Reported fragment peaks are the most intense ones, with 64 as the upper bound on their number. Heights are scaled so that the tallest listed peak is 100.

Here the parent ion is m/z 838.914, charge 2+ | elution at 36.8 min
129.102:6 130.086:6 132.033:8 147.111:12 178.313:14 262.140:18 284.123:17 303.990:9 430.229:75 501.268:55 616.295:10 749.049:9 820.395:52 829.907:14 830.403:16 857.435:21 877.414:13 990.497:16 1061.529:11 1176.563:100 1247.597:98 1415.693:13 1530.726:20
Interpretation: RQYVSADGLADAPADK, 99%
Modifications: none
Chemical formula: C71H113N21O26
Matched intensity: 94%
Backbone bonds with an ion: 8 of 15
Precursor neutral mass: 1675.813 Da
Order taken from the database: R1-D7, P13-A14
Labelled peaks:
- 129.102: y(1)-H2O
- 130.086: y(1)-NH3
- 147.111: y(1)
- 262.140: y(2)
- 284.123: int. DAP
- 430.229: y(4)
- 501.268: y(5)
- 616.295: y(6)
- 820.395: b(7)
- 829.907: parent-H2O++
- 830.403: parent-NH3++
- 857.435: y(9)
- 877.414: b(8)
- 990.497: b(9)
- 1061.529: b(10)
- 1176.563: b(11)
- 1247.597: b(12)
- 1415.693: b(14)
- 1530.726: b(15)

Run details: Species listed for the study: Yarrowia lipolytica and Rhodotorula toruloides. Enzyme: trypsin. The fragmentation method was HCD.